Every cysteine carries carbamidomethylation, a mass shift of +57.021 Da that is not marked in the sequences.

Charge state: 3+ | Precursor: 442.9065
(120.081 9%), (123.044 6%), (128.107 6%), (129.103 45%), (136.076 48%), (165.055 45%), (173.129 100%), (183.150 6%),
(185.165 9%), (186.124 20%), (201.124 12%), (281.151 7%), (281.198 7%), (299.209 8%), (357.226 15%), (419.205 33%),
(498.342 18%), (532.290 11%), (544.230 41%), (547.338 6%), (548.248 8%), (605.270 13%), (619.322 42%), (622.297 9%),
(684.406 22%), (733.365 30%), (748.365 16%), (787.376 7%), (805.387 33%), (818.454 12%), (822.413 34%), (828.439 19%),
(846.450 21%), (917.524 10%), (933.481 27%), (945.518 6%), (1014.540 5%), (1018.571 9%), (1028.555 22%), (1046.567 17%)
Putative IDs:
- SIRFDEGKIVY - 0.99
Calculated monoisotopic mass: 1325.6980 Da
Precursor error: -0.2 ppm
Explained intensity: 54%
Protein: 32 kDa beta-galactoside-binding lectin lec-3 (lec-3, Q09581)
Protein's organism: Caenorhabditis elegans
Order not fixed by the main ion series: S1-I2, F4-D5, V10-Y11
Peak identities: 173.129 [a2]; 136.076 [immonium Y]; 619.322 [b5]; 419.205 [internal RFD]; 805.387 [b7]; 933.481 [b8]; 1028.555 [b9-H2O]; 186.124 [internal GK]; 1046.567 [b9]; 748.365 [b6]; 357.226 [b3]; 201.124 [b2]; 532.290 [internal IRFD]; 120.081 [immonium F]; 1018.571 [a9]; 548.248 [internal RFDE]; 299.209 [internal GKI]; 787.376 [b7-H2O]; 281.151 [y2]

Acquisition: Sample organism: Caenorhabditis elegans. Experimental condition: strain: syp-4::ha(ie29); gfp::cosa-1(meIs8); genotype: HA-tagged SYP-4, GFP-tagged COSA-1; material: meiotic nuclei from germline; time: young adult (48 hours after L1); medium: peptone-enriched nematode growth medium with E. coli OP50; treatment: bait: anti-HA antibody (SYP-4::HA); extract: anti-HA immunoprecipitation, in-gel digestion. Cleavage enzyme: chymotrypsin.